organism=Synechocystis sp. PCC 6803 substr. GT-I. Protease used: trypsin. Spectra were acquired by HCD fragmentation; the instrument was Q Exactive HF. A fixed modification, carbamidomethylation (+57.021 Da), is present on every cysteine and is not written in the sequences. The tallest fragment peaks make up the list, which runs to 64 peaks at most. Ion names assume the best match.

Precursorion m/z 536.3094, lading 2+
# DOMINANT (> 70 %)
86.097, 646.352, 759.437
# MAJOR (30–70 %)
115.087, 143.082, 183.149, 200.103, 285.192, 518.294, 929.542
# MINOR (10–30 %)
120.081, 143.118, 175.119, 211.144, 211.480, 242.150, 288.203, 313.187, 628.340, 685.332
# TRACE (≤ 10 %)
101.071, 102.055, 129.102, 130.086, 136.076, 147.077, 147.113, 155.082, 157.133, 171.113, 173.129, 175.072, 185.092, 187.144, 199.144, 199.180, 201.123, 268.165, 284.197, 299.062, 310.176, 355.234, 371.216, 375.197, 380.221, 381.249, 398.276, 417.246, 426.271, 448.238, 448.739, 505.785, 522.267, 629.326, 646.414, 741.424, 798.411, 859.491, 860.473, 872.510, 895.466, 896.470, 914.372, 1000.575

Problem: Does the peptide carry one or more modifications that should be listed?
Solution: None.

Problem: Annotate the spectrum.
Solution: y1 +R (175.119), y2 +L (288.203), y3 +E (417.246), y4 +T (518.294), y5 +Q (646.352), y6 +L (759.437), y6^2 (380.221), y8 +GL (929.542), y9 +A (1000.575), b2 +AA (143.082), b3 +G (200.103), b4 +L (313.187), b5 +L (426.271), y5-18 (628.340), y5-17 (629.326), y6-18 (741.424), y6-18^2 (371.216), a2 (115.087), a4 (285.192), a5 (398.276), internal GL-28 (143.118), internal GL (171.113), internal LQ (242.150), internal GLL (284.197), internal LLQ (355.234), imm(L/I) (86.097), imm(Q) (101.071), imm(E) (102.055)

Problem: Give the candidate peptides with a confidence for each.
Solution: AAGLLQTELR
Conf.: 0.99
Likely interfering peptide: SSPLYFAER (2+), giving b2 (175.072), y3 (375.197), y4 (522.267), y5 (685.332), y6 (798.411), y7 (895.466)